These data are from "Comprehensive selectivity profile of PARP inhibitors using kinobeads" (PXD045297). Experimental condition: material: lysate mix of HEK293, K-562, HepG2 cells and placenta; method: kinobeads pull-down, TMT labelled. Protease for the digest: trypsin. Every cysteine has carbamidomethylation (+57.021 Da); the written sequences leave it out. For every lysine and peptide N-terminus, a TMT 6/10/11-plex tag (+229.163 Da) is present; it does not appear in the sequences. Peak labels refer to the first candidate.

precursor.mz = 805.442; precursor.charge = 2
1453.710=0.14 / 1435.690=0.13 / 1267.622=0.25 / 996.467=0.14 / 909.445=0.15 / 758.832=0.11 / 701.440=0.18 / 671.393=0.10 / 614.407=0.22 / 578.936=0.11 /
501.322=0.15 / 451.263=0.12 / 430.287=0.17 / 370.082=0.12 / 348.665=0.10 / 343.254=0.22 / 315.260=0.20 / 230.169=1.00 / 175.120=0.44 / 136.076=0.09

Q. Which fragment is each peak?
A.
* 175.12 = y1
* 451.26 = y3
* 909.45 = y8
* 996.47 = y9
* 1267.62 = y12
* 343.25 = b1
* 430.29 = b2
* 501.32 = b3
* 614.41 = b4
* 701.44 = b5
* 315.26 = a1
* 136.08 = Imm-Y
* 230.17 = intact tag

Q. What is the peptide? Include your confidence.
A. LSALSAGSNEYLR
Estimated probability: 99%

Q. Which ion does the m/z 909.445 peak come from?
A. The ion y8 accounts for m/z 909.445: the last 8 residues (AGSNEYLR), charge 1+.

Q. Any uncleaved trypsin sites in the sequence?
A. None present.

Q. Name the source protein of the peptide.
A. Mitogen-activated protein kinase kinase kinase 5 (MAP3K5, Q99683), residues 951 to 963.